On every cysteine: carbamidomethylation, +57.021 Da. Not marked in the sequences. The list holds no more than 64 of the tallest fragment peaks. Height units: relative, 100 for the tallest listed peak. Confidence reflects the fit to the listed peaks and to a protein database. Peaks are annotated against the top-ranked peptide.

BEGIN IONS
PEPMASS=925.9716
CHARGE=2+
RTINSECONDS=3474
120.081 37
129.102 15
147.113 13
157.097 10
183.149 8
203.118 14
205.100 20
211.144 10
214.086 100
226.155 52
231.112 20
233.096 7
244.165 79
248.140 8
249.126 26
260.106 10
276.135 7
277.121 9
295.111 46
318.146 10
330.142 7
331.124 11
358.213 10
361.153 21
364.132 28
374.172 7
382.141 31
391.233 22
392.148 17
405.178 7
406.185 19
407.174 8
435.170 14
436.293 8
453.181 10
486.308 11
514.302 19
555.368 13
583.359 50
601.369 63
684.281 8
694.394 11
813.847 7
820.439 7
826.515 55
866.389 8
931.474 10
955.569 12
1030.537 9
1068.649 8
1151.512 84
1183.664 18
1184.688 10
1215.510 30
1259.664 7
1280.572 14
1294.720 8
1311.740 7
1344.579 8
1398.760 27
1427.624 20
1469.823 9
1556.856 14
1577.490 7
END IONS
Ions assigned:
ion	m/z
F immonium	120.08
y1-H2O	129.10
y1	147.11
y2-H2O	226.16
b2-CH4SO	231.11
y2	244.17
b2	295.11
b3-CH4SO	318.15
internal SQD	331.12
internal PLF	358.21
b3-H2O	364.13
b3	382.14
y3	391.23
b4-H2O	435.17
internal PKPL	436.29
b4	453.18
y4-H2O	486.31
internal PKPLF	583.36
y5	601.37
y7	826.52
y8	955.57
y9	1068.65
y10	1183.66
y11-NH3	1294.72
y11	1311.74
y12	1398.76
Suggested sequence: FM[Oxidation]SASQDLEPKPLFPK
Confidence: 0.99
Mods: oxidation on M2; Molecular formula: C85H131N19O25S; Bonds covered: 12 of 15; Neutral mass: 1849.929 Da; Stretches of unproven order: F1-M2, P10-K11, P12-L13

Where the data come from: Sample: Homo sapiens. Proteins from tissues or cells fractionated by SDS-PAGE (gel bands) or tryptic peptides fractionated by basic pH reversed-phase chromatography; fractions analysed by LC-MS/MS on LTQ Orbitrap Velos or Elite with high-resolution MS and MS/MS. Conditions of this sample: clinical group: histologically normal; time: adult; material: CD8+ T cells; extract: SDS-PAGE gel protein fractionation; method: gel fractionation, LTQ Orbitrap Elite; fraction: 08. Proteins were cut into peptides with trypsin. Tandem mass spectra were obtained by HCD.